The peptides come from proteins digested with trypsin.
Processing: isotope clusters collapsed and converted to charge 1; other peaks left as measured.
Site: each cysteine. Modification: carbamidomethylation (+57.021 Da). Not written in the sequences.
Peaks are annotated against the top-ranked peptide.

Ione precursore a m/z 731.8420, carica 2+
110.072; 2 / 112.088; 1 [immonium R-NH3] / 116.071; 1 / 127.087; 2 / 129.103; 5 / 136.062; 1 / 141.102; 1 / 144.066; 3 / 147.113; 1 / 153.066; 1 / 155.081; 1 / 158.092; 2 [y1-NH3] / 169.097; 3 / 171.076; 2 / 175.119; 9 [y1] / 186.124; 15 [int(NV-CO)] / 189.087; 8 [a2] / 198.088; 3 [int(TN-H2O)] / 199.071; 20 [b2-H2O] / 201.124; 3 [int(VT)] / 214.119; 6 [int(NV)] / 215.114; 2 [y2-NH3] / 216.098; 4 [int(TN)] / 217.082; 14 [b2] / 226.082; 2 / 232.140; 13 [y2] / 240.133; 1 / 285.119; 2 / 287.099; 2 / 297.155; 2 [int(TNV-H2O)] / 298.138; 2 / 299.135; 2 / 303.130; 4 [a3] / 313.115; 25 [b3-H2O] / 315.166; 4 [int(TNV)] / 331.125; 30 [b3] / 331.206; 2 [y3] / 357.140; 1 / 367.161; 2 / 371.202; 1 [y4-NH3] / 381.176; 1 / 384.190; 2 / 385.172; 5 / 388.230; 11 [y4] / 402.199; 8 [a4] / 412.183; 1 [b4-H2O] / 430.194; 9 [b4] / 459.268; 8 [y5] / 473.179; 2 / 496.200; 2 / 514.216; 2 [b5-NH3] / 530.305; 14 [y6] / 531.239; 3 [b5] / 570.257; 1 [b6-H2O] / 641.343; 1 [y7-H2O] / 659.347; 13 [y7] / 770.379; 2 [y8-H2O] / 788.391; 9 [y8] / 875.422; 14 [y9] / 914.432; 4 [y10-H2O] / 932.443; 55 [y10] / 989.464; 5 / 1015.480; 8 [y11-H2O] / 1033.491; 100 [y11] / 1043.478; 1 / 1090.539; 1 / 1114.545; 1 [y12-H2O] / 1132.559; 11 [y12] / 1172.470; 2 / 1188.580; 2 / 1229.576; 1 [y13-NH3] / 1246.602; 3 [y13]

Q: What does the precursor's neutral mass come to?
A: 1461.669 Da, i.e. (m/z − 1.00728) × 2.

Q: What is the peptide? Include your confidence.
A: DTNVTGSEEAAGVGR (prob. 99%)

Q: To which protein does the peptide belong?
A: Pericentriolar material 1 protein isoform X1 (LOC118263569, A0A9R0EFY6, Spodoptera frugiperda), residues 646 to 660 (shared; other genes: 2).

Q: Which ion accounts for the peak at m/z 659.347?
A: The identity of the m/z 659.347 peak is y7: the last 7 residues (EAAGVGR), charge 1+.

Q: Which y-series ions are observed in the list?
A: y1, y2, y3, y4, y5, y6, y7, y8, y9, y10, y11, y12 and y13.